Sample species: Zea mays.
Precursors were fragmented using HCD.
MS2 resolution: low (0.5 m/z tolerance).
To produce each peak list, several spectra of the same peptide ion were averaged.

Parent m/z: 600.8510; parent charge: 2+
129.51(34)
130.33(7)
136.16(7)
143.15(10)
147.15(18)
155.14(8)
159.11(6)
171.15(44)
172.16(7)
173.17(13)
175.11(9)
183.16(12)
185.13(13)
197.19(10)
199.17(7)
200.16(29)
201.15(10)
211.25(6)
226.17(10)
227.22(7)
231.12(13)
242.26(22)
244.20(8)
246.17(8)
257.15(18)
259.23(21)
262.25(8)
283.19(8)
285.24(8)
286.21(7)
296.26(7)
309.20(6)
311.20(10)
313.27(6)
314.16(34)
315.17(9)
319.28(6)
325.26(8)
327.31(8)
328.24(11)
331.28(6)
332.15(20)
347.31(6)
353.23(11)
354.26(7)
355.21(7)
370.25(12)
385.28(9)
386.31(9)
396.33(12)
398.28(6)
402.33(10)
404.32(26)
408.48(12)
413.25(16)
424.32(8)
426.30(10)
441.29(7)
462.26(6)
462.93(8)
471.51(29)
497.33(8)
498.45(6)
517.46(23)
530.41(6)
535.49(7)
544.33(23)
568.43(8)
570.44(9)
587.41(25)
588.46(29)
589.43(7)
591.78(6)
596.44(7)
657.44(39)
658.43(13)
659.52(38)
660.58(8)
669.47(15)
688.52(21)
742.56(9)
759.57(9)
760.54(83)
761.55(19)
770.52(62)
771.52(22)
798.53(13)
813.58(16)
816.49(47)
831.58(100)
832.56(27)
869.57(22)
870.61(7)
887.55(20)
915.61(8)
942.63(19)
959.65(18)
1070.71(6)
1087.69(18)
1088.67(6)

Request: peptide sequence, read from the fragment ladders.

Neutral precursor mass: 1199.687 Da, from m/z 600.8510 at charge 2+.

Stepping through the y ions from the C-terminus, beginning from water plus a proton (19.018):
y1 147.15: +128.13 = K/Q
y2 246.17: +99.02 = V
y3 347.31: +101.14 = T
y4 404.32: +57.01 = G
y5 517.46: +113.14 = L/I
y6 588.46: +71.00 = A
y7 659.52: +71.06 = A
y8 760.54: +101.02 = T
y9 831.58: +71.04 = A
y10 959.65: +128.07 = K/Q
y ion 1087.69: +128.04 = maybe K/Q, or A + G; order not shown
Interval from the last y ion to the full peptide (MH+): 113.00 = L/I

b series, N-terminal end first, starting from the mass of a proton (1.007):
b2 171.15: +170.14 = maybe A + V, or G + L/I; order not shown
b3 242.26: +71.11 = A
b4 370.25: +127.99 = K/Q
b5 441.29: +71.04 = A

Given the precursor mass, the b ion at 171.15 and the y ion at 1087.69 break bonds that are 57.14 apart: G

LGAQATAALGTVK, calculated mass 1199.687 Da, is the peptide that was matched. The masses do not tell L from I or K from Q, so that choice is not read from the ladders.

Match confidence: almost certain
Ions assigned:
143.15 → a2+
147.15 → y1+
171.15 → b2+
242.26 → b3+
246.17 → y2+
347.31 → y3+
353.23 → b4-NH3+
370.25 → b4+
386.31 → y4-H2O+
404.32 → y4+
413.25 → a5+
424.32 → b5-NH3+
441.29 → b5+
517.46 → y5+
570.44 → y6-H2O+
588.46 → y6+
589.43 → y6+ isotope
596.44 → b7-NH3+
659.52 → y7+
660.58 → y7+ isotope
742.56 → y8-H2O+
760.54 → y8+
761.55 → y8+ isotope
813.58 → y9-H2O+
831.58 → y9+
832.56 → y9+ isotope
942.63 → y10-NH3+
959.65 → y10+
1070.71 → y12-NH3+
1087.69 → y12+
1088.67 → y12+ isotope